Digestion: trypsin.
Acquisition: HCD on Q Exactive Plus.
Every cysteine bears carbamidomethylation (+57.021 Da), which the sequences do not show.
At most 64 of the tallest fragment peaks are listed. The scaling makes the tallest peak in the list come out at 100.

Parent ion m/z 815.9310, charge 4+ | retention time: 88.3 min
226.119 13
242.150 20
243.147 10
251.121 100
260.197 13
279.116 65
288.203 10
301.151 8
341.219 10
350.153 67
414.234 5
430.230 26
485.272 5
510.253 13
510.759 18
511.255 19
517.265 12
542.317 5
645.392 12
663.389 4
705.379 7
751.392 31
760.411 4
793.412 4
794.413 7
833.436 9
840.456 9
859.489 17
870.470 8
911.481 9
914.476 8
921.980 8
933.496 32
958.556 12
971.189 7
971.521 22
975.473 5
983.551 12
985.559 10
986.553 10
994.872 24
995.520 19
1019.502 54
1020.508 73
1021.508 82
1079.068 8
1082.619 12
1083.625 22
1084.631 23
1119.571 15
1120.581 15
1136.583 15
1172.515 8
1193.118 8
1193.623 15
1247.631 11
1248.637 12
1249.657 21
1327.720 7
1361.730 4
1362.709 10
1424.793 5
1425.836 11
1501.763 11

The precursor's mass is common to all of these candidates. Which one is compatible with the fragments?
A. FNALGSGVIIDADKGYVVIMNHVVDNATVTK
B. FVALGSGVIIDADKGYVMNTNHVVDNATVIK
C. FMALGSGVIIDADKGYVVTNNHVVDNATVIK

It's C: FMALGSGVIIDADKGYVVTNNHVVDNATVIK.

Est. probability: 0.99
Peak assignments: internal ALG = 242.150, a2 = 251.121, y2 = 260.197, b2 = 279.116, internal DKG = 301.151, b3 = 350.153, internal VVTN = 414.234, y6 = 645.392, y7 = 760.411, y23^3+ = 833.436, y8 = 859.489, y26^3+ = 914.476, y17^2+ = 921.980, y27^3+ = 933.496, y9 = 958.556, y28^3+ = 971.189, y28^3+ isotope = 971.521, y29^3+ = 994.872, y20^2+ = 1079.068, y21^2+ = 1136.583, y22^2+ = 1193.118, y22^2+ isotope = 1193.623, y23^2+ = 1249.657, y25^2+ = 1327.720, y26-NH3^2+ = 1362.709
Looks chimeric with: NKPATLSTGLVIQVPEYLSPGEK (3+, m/z 814.45): b2 = 243.147, y4 = 430.230, y5 = 517.265, y7 = 793.412, b9 = 870.470, b10 = 983.551, y9 = 1019.502, b11 = 1082.619